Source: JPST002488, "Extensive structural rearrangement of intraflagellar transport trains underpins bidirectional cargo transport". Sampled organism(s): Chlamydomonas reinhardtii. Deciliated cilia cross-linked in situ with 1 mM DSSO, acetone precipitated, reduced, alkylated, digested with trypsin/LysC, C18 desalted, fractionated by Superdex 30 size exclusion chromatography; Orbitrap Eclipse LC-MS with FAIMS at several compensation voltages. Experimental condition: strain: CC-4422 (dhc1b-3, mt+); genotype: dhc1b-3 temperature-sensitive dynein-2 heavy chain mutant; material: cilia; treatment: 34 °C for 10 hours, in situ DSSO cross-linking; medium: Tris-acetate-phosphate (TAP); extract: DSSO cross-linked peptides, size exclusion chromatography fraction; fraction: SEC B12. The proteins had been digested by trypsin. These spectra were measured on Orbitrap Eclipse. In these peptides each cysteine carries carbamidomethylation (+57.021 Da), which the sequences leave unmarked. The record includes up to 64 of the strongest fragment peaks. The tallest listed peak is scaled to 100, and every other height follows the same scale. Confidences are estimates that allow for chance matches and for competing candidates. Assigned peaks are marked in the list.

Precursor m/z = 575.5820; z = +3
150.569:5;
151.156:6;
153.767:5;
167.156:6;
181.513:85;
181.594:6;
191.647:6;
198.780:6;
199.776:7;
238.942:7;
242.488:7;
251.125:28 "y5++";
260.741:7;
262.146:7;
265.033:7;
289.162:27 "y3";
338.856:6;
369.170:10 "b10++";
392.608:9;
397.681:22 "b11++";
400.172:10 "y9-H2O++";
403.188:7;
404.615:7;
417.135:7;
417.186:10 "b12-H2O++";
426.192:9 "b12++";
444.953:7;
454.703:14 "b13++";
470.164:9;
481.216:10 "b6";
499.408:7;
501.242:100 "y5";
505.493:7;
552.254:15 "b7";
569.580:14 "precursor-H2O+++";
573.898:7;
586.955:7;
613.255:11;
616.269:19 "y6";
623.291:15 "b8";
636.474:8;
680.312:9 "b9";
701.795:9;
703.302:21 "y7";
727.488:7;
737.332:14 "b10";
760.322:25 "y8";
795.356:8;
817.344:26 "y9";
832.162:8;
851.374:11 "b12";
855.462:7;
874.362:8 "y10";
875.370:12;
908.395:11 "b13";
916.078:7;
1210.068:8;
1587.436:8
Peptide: GGTHGAAAGGGGGGGSDPDGGR [0.99]
PTMs: none; Molecular formula: C65H101N27O29; Mass error: -1.0 ppm; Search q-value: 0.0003; Protein's organism: Chlamydomonas reinhardtii; Residues whose order the peaks leave open: G1-A6, P18-D19, G20-R22